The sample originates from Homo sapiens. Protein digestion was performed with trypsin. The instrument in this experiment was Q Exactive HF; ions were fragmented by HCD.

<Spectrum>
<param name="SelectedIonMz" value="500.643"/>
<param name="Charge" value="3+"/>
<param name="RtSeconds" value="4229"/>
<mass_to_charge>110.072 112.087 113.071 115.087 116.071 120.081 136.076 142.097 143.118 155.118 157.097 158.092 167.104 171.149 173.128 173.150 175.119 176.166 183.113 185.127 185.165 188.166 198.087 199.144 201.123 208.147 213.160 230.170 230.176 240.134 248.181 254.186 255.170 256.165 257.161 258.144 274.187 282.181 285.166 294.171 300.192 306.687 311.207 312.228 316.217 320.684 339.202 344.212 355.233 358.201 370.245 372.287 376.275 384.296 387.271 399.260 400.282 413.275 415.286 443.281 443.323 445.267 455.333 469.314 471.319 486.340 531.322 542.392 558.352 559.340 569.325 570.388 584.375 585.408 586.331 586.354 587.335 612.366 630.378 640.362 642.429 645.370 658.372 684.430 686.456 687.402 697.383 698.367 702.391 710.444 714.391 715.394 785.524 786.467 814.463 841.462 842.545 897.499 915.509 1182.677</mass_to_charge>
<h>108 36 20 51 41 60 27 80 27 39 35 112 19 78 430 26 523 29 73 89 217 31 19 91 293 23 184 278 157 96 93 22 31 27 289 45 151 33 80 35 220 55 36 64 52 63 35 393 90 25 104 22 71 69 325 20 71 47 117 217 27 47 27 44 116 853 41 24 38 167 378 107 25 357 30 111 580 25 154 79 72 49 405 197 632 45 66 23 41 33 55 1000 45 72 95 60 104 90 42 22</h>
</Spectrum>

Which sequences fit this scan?
- (+229.16)-NVGSAGVTVVIVR (confident, 99%)

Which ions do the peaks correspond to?
175.119 (y1+), 274.187 (y2+), 387.271 (y3+), 486.340 (y4+), 585.408 (y5+), 686.456 (y6+), 785.524 (y7+), 842.545 (y8+), 344.212 (b1+), 443.281 (b2+), 587.335 (b4+), 658.372 (b5+), 715.394 (b6+), 814.463 (b7+), 915.509 (b8+), 158.092 (y1-NH3+), 257.161 (y2-NH3+), 370.245 (y3-NH3+), 469.314 (y4-NH3+), 569.325 (b4-H2O+), 640.362 (b5-H2O+), 697.383 (b6-H2O+), 698.367 (b6-NH3+), 897.499 (b8-H2O+), 316.217 (a1+), 415.286 (a2+), 559.340 (a4+), 630.378 (a5+), 687.402 (a6+), 786.467 (a7+), 157.097 (internal-VG), 171.149 (internal-VV-CO), 173.128 (internal-VT-CO), 183.113 (internal-VT-H2O), 185.165 (internal-VI-CO), 199.144 (internal-VV), 201.123 (internal-VT), 213.160 (internal-VI), 240.134 (internal-GVT-H2O), 258.144 (internal-GVT), 282.181 (internal-VTV-H2O), 300.192 (internal-VTV), 312.228 (internal-VVI), 399.260 (internal-VTVV), 413.275 (internal-TVVI), 112.087 (imm. R-NH3), 230.170 (cleaved tag)